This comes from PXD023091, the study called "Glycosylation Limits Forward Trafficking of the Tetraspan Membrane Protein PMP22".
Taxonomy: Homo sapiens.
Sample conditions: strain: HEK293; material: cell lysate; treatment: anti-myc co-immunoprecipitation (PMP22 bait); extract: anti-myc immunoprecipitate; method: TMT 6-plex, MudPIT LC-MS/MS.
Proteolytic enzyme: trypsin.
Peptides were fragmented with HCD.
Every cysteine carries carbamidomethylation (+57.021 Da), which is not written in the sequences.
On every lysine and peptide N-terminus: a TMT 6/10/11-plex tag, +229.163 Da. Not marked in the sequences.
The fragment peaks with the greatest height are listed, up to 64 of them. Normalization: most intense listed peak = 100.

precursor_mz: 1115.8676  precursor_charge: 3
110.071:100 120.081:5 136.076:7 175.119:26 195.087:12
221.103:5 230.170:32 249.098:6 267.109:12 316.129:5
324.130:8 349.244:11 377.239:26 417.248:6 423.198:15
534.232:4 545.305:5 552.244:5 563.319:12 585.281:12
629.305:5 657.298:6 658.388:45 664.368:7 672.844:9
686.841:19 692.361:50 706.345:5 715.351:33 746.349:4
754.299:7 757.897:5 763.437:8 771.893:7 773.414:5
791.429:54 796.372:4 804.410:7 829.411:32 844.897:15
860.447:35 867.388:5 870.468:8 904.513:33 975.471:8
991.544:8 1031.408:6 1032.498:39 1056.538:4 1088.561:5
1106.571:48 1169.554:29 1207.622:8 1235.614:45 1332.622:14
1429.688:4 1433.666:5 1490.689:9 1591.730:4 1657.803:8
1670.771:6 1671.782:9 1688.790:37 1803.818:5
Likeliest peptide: FWEVISDEHGIDPTGTYHGDSDLQLER
Confidence: 0.99
PTMs: only the fixed ones
Calculated mass: 3344.5789 Da
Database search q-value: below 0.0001
Precursor neutral mass: 3344.581 Da
Peak annotations: {"y1 +R": 175.119, "y3 +LE": 417.248, "y4 +Q": 545.305, "y5 +L": 658.388, "y6 +D": 773.414, "y7 +S": 860.447, "y8 +D": 975.471, "y9 +G": 1032.498, "y10 +H": 1169.554, "y10++": 585.281, "y11 +Y": 1332.622, "y12 +T": 1433.666, "y13 +G": 1490.689, "y14 +T": 1591.730, "y14++": 796.372, "y15 +P": 1688.790, "y15++": 844.897, "y16 +D": 1803.818, "b1 +F": 377.239, "b2 +W": 563.319, "b3 +E": 692.361, "b4 +V": 791.429, "b5 +I": 904.513, "b6 +S": 991.544, "b7 +D": 1106.571, "b8 +E": 1235.614, "b9++ +H": 686.841, "b10 +G": 1429.688, "b10++": 715.351, "b11++ +I": 771.893, "b12 +D": 1657.803, "b12++": 829.411, "y15-H2O": 1670.771, "b7-H2O": 1088.561, "b10-H2O++": 706.345, "a1": 349.244, "a3": 664.368, "a4": 763.437, "a8": 1207.622, "int. HG": 195.087, "int. EH-H2O": 249.098, "int. EH": 267.109, "int. WE": 316.129, "int. EHG": 324.130, "int. HGID": 423.198, "int. PTGTYH": 657.298, "immonium H": 110.071, "immonium F": 120.081, "immonium Y": 136.076, "tag ion": 230.170, "y15-H2O iso1": 1671.782}